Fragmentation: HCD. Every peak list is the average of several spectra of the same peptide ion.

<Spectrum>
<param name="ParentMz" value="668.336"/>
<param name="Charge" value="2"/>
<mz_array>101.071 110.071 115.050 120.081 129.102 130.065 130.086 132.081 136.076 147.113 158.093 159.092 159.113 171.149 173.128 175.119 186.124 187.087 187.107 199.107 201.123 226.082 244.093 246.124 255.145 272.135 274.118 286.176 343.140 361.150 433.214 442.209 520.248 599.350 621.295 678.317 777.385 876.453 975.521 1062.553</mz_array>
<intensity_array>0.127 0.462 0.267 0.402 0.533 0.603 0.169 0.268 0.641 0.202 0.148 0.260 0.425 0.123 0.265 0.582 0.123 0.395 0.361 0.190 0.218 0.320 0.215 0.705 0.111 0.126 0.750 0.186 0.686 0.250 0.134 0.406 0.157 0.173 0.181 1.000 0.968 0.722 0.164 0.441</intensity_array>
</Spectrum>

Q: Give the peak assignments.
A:
175.119  y1 +R
433.214  y4 +GSN
520.248  y5 +S
621.295  y6 +T
678.317  y7 +G
777.385  y8 +V
876.453  y9 +V
975.521  y10 +V
1062.553  y11 +S
274.118  b2 +SW
361.150  b3 +S
158.093  y1-NH3
272.135  y2-NH3
343.140  b3-H2O
442.209  b4-H2O
246.124  a2
159.113  internal SV-CO
187.107  internal SV
286.176  internal SVV
159.092  imm(W)

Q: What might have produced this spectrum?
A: SWSVVVGTSGSNR
Conf.: 99%

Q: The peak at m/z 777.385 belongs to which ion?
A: For m/z 777.385, the assignment is y8: the last 8 residues (VGTSGSNR), charge 1+.

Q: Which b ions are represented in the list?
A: b2 and b3.

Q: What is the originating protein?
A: Biodegradative arginine decarboxylase (adiA, P28629), residues 223 to 235.